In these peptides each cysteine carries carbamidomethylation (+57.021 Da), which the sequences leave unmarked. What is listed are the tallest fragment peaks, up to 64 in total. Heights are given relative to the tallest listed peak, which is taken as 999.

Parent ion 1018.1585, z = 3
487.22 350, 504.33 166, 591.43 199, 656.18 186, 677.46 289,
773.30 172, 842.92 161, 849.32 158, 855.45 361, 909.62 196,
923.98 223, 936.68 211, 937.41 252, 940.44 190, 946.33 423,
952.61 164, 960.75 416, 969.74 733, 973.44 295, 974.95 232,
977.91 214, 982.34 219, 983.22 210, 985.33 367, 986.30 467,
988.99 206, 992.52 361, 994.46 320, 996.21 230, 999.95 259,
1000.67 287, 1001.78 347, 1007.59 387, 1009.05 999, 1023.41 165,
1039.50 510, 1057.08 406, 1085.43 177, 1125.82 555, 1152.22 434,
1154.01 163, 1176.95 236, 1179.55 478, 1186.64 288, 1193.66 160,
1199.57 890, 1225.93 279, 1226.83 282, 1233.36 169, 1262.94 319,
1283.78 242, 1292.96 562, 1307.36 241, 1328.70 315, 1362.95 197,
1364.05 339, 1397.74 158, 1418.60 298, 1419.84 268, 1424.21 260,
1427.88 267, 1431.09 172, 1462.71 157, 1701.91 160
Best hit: AQQAAADFHLLDECELRDTHEDGGVVR [doubtful]; alternatively AQQAAADFHVLDECE[+14.0157]LRDTHEDGGVVR [doubtful]; alternatively AQQAAADFHVLDE[+14.0157]CELRDTHEDGGVVR [doubtful]; alternatively AQQAAADFHVLD[+14.0157]ECELRDTHEDGGVVR [doubtful]
Precursor neutral mass: 3051.454 Da
Annotated peaks under the best match:
| m/z | ion |
|---|---|
| 487.22 | y5 |
| 591.43 | y15^3 |
| 656.18 | b7 |
| 677.46 | y12^2 |
| 940.44 | b9 |
| 969.74 | y9 |
| 985.33 | b17^2 |
| 994.46 | y26^3 |
| 1000.67 | y17^2 |
| 1057.08 | y18^2 |
| 1125.82 | y19^2 |
| 1225.93 | b21^2 |
| 1283.78 | b22^2 |
| 1362.95 | y24^2 |

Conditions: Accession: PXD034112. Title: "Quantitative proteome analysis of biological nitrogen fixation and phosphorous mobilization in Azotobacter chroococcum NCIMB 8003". Sample details: organism: Azotobacter chroococcum; strain: NCIMB 8003; material: cells. The proteins were cleaved with trypsin. Fragmentation was carried out by CID, with Orbitrap Fusion as the instrument. Fragment tolerance: 0.5 m/z.